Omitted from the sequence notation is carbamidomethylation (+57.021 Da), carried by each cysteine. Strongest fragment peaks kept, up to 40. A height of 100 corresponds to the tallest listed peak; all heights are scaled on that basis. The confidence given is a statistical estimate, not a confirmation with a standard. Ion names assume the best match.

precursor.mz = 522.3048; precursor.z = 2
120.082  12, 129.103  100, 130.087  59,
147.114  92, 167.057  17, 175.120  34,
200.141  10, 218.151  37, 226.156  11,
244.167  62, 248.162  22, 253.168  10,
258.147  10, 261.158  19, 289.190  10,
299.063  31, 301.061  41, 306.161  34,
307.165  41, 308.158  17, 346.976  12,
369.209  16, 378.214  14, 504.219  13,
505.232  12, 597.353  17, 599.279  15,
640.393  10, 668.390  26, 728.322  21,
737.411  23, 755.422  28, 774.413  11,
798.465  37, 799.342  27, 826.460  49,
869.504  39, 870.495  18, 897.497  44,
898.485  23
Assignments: 129.103 (y1-H2O), 130.087 (y1-NH3), 147.114 (y1), 200.141 (y2-H2O), 218.151 (y2), 253.168 (b2-NH3), 289.190 (y3), 369.209 (b8-H2O++), 378.214 (b8++), 597.353 (b6), 640.393 (a7), 668.390 (b7), 737.411 (b8-H2O), 755.422 (b8), 774.413 (y9), 798.465 (a9), 826.460 (b9), 869.504 (a10), 897.497 (b10)
Match: LRGQAAASAAK [99%]
Mods: none
Elemental formula: C43H78N16O14
Calculated mass: 1042.5883 Da
Explained intensity: 56%
Cleavages seen: 6 of 10
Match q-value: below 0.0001
From protein: Large ribosomal subunit protein uL2z (RPL8A, P46286)
Residues: 246-256
Taxon: Arabidopsis thaliana
Neutral mass: 1042.595 Da
Order not shown by the fragments: L1-R2, G3-A6

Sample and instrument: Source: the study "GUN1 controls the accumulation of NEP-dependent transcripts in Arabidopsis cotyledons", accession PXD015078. Organism of origin: Arabidopsis thaliana. enzyme=trypsin. Analysis was carried out on Q Exactive.